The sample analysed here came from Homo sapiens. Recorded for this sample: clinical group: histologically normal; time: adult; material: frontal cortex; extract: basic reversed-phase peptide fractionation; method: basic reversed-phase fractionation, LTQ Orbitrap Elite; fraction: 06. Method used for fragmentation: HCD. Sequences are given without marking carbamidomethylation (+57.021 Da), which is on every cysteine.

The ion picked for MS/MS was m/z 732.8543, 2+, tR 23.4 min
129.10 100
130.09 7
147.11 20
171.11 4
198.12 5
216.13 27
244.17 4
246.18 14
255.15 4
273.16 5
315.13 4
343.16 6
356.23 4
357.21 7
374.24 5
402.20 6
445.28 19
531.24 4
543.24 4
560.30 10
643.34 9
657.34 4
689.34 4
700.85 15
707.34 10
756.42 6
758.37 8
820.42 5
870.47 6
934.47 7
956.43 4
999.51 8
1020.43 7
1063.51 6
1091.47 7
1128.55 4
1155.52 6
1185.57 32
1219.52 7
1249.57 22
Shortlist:
1. SKGEENLM(+15.99)DAQVK, 99%
PTMs: oxidation on M8
Monoisotopic mass: 1463.6926 Da
Precursor error: +1.0 ppm
Share of listed intensity explained: 96%
Bond coverage: 12 of 12
Protein match: T-complex protein 1 subunit theta (CCT8, P50990)
Residues: 269-281
Fragment annotation:
147.11,y1
246.18,y2
374.24,y3
445.28,y4
560.30,y5
707.34,y6
820.42,y7
934.47,y8
1063.51,y9
1249.57,y11
689.34,y12²⁺
216.13,b2
273.16,b3
402.20,b4
531.24,b5
758.37,b7
1020.43,b9
1091.47,b10
1219.52,b11
129.10,y1-H2O
130.09,y1-NH3
356.23,y3-H2O
357.21,y3-NH3
643.34,y6-CH4SO
756.42,y7-CH4SO
870.47,y8-CH4SO
999.51,y9-CH4SO
1128.55,y10-CH4SO
1185.57,y11-CH4SO
657.34,y12-CH4SO²⁺
198.12,b2-H2O
255.15,b3-H2O
956.43,b9-CH4SO
1155.52,b11-CH4SO
700.85,p-CH4SO²⁺
315.13,int. DAQ